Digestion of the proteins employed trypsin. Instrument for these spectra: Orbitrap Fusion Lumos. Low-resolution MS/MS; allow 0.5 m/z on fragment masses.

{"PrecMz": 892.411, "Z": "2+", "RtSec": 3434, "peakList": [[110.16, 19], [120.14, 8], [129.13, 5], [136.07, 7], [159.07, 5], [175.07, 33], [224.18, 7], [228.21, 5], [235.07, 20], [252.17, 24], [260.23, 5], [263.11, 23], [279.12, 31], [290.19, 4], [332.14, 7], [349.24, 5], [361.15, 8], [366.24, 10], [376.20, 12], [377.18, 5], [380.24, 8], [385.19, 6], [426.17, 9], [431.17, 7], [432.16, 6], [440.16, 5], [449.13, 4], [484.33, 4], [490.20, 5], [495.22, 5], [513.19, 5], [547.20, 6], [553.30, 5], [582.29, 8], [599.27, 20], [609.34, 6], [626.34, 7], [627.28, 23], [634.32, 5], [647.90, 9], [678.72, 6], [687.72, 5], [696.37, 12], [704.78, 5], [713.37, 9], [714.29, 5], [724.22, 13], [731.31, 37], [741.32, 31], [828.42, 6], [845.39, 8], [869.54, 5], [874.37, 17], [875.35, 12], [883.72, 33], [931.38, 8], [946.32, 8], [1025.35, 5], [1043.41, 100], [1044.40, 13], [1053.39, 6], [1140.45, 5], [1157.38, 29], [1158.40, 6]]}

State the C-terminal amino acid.
Arginine, i.e. R.

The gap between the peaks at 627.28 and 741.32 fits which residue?
The gap equals 114.04 and corresponds to asparagine (N), which has a residue mass of 114.04.

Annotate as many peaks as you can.
175.07 -> y(1); 290.19 -> y(2); 361.15 -> y(3); 547.20 -> y(4); 634.32 -> y(5); 731.31 -> y(6); 845.39 -> y(7); 946.32 -> y(8); 1043.41 -> y(9); 1157.38 -> y(10); 647.90 -> y(11) 2+; 704.78 -> y(12) 2+; 263.11 -> b(2); 376.20 -> b(3); 490.20 -> b(4); 627.28 -> b(5); 741.32 -> b(6); 1053.39 -> b(9); 828.42 -> y(7)-NH3; 1140.45 -> y(10)-NH3; 609.34 -> b(5)-H2O; 724.22 -> b(6)-NH3; 235.07 -> a(2); 599.27 -> a(5); 713.37 -> a(6) or y(6)-H2O; 883.72 -> precursor-H2O 2+; 110.16 -> H immonium; 120.14 -> F immonium; 159.07 -> W immonium; 1044.40 -> y(9) isotope; 1158.40 -> y(10) isotope

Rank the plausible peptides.
1) DFLNHNPTNPSWADR | 99%

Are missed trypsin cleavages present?
No site was missed.

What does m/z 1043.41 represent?
You are looking at y(9) at m/z 1043.41, which corresponds to the last 9 residues (PTNPSWADR), charge 1+.

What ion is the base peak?
m/z 1043.41, ion y(9), the last 9 residues (PTNPSWADR), charge 1+.